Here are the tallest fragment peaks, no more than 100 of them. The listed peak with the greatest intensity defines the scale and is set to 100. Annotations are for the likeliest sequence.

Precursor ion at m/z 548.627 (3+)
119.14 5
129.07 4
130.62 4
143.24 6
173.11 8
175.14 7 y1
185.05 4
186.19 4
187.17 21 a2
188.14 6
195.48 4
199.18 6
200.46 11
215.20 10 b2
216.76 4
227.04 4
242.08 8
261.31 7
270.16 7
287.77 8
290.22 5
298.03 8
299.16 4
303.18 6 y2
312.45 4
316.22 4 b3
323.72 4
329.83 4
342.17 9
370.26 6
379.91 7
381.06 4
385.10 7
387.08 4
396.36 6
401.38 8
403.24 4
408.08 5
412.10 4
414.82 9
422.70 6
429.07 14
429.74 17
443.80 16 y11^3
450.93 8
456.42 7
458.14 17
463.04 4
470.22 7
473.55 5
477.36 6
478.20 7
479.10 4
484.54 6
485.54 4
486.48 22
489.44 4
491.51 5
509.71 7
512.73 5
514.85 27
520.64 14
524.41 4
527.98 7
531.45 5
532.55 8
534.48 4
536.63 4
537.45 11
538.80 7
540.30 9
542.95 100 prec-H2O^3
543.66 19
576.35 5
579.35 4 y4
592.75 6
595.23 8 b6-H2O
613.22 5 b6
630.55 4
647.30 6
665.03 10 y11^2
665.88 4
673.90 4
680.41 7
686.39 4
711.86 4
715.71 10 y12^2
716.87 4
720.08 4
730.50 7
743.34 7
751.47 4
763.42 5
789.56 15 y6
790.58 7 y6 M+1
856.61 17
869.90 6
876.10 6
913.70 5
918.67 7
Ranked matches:
1. DVTPEAIEPLFEKR - 0.99
Formula: C74H118N18O24
Backbone bonds with an ion: 7 of 13
Precursor neutral mass: 1642.859 Da
Order not shown by the fragments: D1-V2, P4-A6, I7-E8, P9-L10, F11-E12

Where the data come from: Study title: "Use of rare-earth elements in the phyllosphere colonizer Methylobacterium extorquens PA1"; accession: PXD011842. Species: Methylorubrum extorquens PA1. Recorded for this sample: strain: PA1; material: bacterial cells; setting: in planta (Arabidopsis thaliana phyllosphere). Proteolysis: trypsin. MS2 spectra: HCD, acquired on Orbitrap Fusion. Fragments were measured at unit resolution, so match them within 0.5 m/z.